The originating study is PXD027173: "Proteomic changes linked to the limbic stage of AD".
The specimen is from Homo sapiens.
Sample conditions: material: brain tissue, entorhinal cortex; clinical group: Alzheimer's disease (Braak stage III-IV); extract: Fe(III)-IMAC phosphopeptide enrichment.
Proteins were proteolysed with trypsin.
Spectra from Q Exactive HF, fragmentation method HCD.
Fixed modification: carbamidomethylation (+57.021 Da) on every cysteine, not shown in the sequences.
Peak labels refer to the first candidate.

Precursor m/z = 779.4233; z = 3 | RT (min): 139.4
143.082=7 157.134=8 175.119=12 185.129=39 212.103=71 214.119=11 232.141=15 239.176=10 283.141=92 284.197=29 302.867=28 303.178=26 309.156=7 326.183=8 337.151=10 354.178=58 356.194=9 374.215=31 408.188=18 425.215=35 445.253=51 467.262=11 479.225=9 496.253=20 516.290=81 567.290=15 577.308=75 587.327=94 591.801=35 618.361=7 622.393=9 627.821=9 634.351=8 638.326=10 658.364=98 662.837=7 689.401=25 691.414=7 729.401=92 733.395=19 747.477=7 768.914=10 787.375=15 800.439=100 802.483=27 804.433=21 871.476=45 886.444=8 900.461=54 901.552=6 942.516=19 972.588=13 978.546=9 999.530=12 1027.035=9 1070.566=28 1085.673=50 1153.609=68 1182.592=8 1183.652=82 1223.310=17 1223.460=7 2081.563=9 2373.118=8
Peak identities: 175.119 -> y1, 232.141 -> y2, 303.178 -> y3, 374.215 -> y4, 445.253 -> y5, 516.290 -> y6, 587.327 -> y7, 658.364 -> y8, 729.401 -> y9, 800.439 -> y10, 871.476 -> y11, 942.516 -> y12, 1153.609 -> y14, 577.308 -> y14²⁺, 1027.035 -> y23²⁺, 185.129 -> b2, 284.197 -> b3, 622.393 -> b7, 886.444 -> b9, 999.530 -> b10, 1070.566 -> b11, 1183.652 -> b12, 691.414 -> b8-H3PO4, 901.552 -> b10-H3PO4, 972.588 -> b11-H3PO4, 1085.673 -> b12-H3PO4, 157.134 -> a2, 143.082 -> AA internal, 212.103 -> PN internal, 214.119 -> AAA internal, 283.141 -> PNA internal, 354.178 -> PNAA internal, 425.215 -> PNAAA internal, 496.253 -> PNAAAA internal
Suggested sequence: LAVPGALS(ph)PLAIPNAAAAAAAAAAGR - 99%
Modifications: phosphorylation on S8 | Calculated mass: 2335.2413 Da | Error: +2.9 ppm | Bond coverage: 19 of 25 | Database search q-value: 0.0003 | Protein: Polypyrimidine tract-binding protein 2 (PTBP2, Q9UKA9) | Position in protein: 301-326 | Species: Homo sapiens | Termini: one end was not made by the enzyme